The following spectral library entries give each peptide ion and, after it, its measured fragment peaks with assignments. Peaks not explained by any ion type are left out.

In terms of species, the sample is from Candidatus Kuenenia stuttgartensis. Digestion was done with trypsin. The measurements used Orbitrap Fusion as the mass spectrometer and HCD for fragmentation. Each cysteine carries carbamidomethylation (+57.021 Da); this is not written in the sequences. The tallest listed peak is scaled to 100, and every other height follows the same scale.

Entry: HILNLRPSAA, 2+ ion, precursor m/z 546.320
223.157:52 a2
228.136:1 int LN
251.152:29 b2
345.179:5 y4
346.226:7 b3-H2O
364.236:2 b3
478.280:1 b4
497.322:4 int LNLR
501.281:2 y5
501.799:1 b9^2+
537.318:2 precursor-H2O^2+
614.365:4 y6
728.409:15 y7
730.440:1 b6-NH3
747.467:2 b6
824.466:1 y8-NH3
841.494:100 y8
954.578:31 y9
Probability: 99%

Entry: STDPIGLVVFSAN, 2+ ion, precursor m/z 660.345
120.082:72 imm(F)
133.062:100 y1
187.073:19 y2-NH3
204.099:38 y2
268.167:32 int PIG
286.105:21 b3-H2O
291.132:31 y3
381.251:37 int PIGL
438.201:41 y4
480.320:33 int PIGLV
684.359:50 b7
783.429:37 b8
Probability: 99%

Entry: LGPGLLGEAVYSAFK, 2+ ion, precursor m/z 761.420
120.081:6 imm(F)
129.103:6 y1-H2O
143.119:5 a2
147.114:8 y1
155.082:26 int GP
212.104:12 int GPG
240.172:6 a3
268.167:37 b3
294.182:11 y2
297.194:33 a4
325.189:22 b4
365.220:8 y3
381.252:7 int PGLL
410.278:45 a5
438.274:27 b5
452.253:21 y4
523.363:14 a6
551.358:9 b6
615.317:25 y5
676.370:23 y13^2+
676.871:33 y13^2+ M+1
714.386:10 y6
785.423:18 y7
914.466:12 y8
971.488:100 y9
1084.572:65 y10
1197.657:10 y11
1254.678:14 y12
Probability: 99%